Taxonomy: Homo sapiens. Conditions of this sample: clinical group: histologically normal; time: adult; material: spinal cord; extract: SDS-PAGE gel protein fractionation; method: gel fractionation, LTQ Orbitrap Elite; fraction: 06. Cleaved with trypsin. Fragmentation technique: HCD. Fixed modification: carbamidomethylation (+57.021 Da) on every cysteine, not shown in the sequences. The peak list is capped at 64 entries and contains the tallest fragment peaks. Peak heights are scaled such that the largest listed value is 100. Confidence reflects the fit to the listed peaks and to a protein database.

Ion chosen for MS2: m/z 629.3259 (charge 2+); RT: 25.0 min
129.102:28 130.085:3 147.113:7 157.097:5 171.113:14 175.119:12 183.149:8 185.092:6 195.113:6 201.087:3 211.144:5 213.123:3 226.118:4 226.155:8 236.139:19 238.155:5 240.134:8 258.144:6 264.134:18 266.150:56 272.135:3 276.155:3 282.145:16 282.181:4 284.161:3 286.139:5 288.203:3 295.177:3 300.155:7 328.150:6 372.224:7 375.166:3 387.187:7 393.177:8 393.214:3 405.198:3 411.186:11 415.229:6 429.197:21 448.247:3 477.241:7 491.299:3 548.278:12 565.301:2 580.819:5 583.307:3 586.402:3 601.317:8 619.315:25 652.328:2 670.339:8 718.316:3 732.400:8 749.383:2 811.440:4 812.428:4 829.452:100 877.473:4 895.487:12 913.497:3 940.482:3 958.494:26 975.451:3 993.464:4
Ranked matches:
1. [+42.0106]-EKEPIAASTNR - 0.99
Modified residues: acetylation on the N-terminus; Molecular formula: C52H88N16O20; Monoisotopic mass: 1256.6361 Da; Precursor mass error: +0.9 ppm; Explained intensity: 49%; Backbone bonds with an ion: 7 of 10; Taxon: Homo sapiens; Observed mass: 1256.637 Da
Fragment assignments: 175.119: y1+ | 183.149: internal PI-CO | 211.144: internal PI | 240.134: internal KE-H2O | 258.144: internal KE | 272.135: y2-NH3+ | 282.145: b2-H2O+ | 282.181: internal PIA | 300.155: b2+ | 411.186: b3-H2O+ | 415.229: y8++ | 429.197: b3+ | 477.241: y4+ | 548.278: y5+ | 619.315: y6+ | 732.400: y7+ | 811.440: y8-H2O+ | 812.428: y8-NH3+ | 829.452: y8+ | 940.482: y9-H2O+ | 958.494: y9+